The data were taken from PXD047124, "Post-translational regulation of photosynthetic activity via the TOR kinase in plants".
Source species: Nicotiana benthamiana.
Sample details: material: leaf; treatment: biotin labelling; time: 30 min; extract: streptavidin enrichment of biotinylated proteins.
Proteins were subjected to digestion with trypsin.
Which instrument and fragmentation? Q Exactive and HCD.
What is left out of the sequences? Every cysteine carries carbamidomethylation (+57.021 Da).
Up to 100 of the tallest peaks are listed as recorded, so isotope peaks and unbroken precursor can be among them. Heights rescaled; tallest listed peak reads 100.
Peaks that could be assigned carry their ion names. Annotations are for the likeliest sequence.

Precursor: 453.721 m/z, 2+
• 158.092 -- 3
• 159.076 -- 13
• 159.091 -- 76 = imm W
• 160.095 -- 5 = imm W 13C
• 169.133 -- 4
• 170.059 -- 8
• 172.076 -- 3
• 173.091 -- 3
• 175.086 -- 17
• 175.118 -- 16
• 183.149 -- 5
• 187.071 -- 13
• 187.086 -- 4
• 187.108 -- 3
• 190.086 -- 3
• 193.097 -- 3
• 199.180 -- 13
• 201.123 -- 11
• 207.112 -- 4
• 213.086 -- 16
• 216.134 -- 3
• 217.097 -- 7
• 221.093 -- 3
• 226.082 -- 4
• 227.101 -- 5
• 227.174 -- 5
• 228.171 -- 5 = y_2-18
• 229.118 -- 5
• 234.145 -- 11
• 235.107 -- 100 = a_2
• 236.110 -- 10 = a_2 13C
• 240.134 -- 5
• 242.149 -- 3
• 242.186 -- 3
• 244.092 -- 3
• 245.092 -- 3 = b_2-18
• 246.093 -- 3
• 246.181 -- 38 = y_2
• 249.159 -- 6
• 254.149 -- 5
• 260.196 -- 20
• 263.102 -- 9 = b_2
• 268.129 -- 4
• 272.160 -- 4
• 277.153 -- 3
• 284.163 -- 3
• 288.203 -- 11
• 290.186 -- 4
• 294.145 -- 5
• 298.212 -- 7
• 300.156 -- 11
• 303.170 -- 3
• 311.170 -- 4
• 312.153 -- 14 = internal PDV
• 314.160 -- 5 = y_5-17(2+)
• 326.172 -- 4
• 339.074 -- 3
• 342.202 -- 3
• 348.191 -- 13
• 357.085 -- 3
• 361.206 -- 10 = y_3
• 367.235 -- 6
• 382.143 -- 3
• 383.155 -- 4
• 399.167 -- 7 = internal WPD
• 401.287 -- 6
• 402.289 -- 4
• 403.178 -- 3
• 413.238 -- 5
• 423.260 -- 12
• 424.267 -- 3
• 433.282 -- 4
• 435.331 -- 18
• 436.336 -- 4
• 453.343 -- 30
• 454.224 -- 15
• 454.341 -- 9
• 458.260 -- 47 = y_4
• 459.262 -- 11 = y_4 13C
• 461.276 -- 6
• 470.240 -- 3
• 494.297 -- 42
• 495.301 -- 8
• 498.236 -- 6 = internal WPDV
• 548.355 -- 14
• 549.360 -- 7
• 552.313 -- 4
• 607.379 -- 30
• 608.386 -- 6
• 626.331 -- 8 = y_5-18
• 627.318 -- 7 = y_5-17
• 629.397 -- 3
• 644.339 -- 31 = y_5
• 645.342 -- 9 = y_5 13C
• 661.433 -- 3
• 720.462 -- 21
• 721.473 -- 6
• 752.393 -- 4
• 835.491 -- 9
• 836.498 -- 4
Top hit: DFWPDVK
Confidence: good, 85%
Chemical formula: C44H59N9O12 | Theoretical neutral mass: 905.4283 Da | Cleavages seen: 4 of 6 | Observed mass: 905.427 Da
Another precursor seems to contribute: ADLIAYLK [z=2] - b_2 187.071, y_2 260.196, b_3 300.156, b_4 413.238, y_3 423.260, y_4 494.297, y_5 607.379, y_6 720.462, y_7 835.491